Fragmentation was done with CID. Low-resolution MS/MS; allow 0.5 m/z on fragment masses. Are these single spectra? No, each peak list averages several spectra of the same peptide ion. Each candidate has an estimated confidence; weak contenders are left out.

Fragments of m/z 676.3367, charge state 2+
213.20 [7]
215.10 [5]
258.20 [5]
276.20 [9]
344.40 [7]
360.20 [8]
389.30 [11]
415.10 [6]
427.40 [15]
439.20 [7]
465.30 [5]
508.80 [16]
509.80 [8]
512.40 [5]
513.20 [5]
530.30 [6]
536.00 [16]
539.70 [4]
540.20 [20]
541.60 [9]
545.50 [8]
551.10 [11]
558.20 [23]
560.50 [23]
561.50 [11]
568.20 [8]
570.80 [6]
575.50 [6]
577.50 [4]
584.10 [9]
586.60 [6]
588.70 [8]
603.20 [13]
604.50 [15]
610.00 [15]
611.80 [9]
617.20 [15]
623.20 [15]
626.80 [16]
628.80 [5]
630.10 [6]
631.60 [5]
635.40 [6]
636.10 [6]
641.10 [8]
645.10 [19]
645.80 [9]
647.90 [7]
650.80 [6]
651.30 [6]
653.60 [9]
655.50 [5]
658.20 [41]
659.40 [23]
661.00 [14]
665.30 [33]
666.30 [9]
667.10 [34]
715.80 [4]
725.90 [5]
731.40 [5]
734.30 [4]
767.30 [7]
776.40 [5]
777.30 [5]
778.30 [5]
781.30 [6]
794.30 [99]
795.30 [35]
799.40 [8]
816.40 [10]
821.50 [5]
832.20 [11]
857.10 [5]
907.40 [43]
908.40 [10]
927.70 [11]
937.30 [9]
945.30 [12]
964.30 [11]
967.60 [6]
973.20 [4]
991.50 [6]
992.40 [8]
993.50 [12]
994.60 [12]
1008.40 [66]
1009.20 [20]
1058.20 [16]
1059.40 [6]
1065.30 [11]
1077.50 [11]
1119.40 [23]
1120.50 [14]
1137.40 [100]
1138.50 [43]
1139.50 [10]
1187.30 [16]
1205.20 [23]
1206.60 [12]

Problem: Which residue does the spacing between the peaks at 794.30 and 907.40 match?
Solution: The gap is 113.10, which matches leucine or isoleucine (L/I), residue mass 113.08.

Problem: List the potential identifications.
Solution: TLETLEEM[Oxidation]LEK
Est. probability: 99%

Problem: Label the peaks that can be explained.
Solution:
y2+ 276.20
y5+ 665.30
y6+ 794.30
y7+ 907.40
y8+ 1008.40
y9+ 1137.40
b2+ 215.10
b5+ 558.20
b7+ 816.40
y9-H2O+ 1119.40
b5-H2O+ 540.20
b8-H2O+ 945.30
p-H2O++ 667.10
y5+ iso1 666.30
y6+ iso1 795.30
y7+ iso1 908.40
y9-H2O+ iso1 1120.50
y9+ iso1 1138.50

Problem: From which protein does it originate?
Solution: DNA-binding protein H-NS (hns, P0ACF8), residues 22 to 32.

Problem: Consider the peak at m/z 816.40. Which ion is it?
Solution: The peak at m/z 816.40 is assigned to b7+, which represents the first 7 residues (TLETLEE), charge 1+.

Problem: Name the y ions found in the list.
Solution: y2, y5, y6, y7, y8 and y9.